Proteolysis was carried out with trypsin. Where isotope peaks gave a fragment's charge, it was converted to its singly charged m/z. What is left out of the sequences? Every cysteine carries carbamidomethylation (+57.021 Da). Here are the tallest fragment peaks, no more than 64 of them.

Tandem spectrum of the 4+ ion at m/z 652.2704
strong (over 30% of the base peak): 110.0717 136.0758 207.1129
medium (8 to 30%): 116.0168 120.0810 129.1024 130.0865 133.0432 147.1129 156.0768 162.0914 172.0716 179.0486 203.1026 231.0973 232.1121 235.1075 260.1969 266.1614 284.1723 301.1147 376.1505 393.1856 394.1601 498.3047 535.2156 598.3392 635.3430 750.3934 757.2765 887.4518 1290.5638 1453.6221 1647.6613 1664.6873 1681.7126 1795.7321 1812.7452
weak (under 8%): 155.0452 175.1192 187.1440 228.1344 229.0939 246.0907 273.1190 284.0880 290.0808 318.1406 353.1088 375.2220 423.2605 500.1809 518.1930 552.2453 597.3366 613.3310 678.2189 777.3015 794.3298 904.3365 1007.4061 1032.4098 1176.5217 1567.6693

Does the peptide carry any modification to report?
No reportable modification.

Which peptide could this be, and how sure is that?
SFGNECVMNNYNCEHHDTLHK
ID confidence: secure, 99%

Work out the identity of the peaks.
147.1129 [y(1) +K] | 284.1723 [y(2) +H] | 498.3047 [y(4) +TL] | 613.3310 [y(5) +D] | 750.3934 [y(6) +H] | 887.4518 [y(7) +H] | 1176.5217 [y(9) +CE] | 1290.5638 [y(10) +N] | 1453.6221 [y(11) +Y] | 1567.6693 [y(12) +N] | 1681.7126 [y(13) +N] | 1812.7452 [y(14) +M] | 235.1075 [b(2) +SF] | 535.2156 [b(5) +GNE] | 129.1024 [y(1)-H2O] | 130.0865 [y(1)-NH3] | 266.1614 [y(2)-H2O] | 1664.6873 [y(13)-NH3] | 1795.7321 [y(14)-NH3] | 518.1930 [b(5)-NH3] | 678.2189 [b(6)-NH3] | 207.1129 [a(2)] | 172.0716 [internal-GN] | 229.0939 [internal-NN] | 246.0907 [internal-MN] | 290.0808 [internal-EC] | 301.1147 [internal-GNE] | 110.0717 [imm H] | 120.0810 [imm F] | 133.0432 [imm C(cam)] | 136.0758 [imm Y]

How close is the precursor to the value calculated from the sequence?
Calculation gives m/z 652.2706, hence an error of -0.3 ppm.